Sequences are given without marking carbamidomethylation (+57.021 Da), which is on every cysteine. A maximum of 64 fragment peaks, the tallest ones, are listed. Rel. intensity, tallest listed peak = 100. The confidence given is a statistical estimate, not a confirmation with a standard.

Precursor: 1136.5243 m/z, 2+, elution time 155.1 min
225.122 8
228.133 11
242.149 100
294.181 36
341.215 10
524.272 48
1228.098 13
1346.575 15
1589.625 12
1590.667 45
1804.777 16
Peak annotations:
y2 294.181
y4 524.272
y13 1589.625
b2 242.149
b3 341.215
b2-NH3 225.122
internal QV 228.133
Call: LQVQTLDENCDDFGITEFK
Reliability: 90%
Precursor error: -1.1 ppm | Share of listed intensity explained: 72% | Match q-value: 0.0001 | Protein: 3-isopropylmalate dehydratase large subunit (leuC, Q9HZA3) | Protein positions: 87-105 | Taxon: Pseudomonas aeruginosa | Stretches of unproven order: L1-Q2, Q4-L6, D7-I15, T16-E17, F18-K19

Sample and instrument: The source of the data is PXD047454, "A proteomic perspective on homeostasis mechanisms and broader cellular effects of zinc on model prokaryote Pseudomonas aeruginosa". Sample: Pseudomonas aeruginosa PAO1. Experimental condition: material: cells; medium: M9 minimal medium; time: 16 h (mid-log phase). Peptides were generated by digestion with trypsin. Tandem mass spectra were obtained on Q Exactive.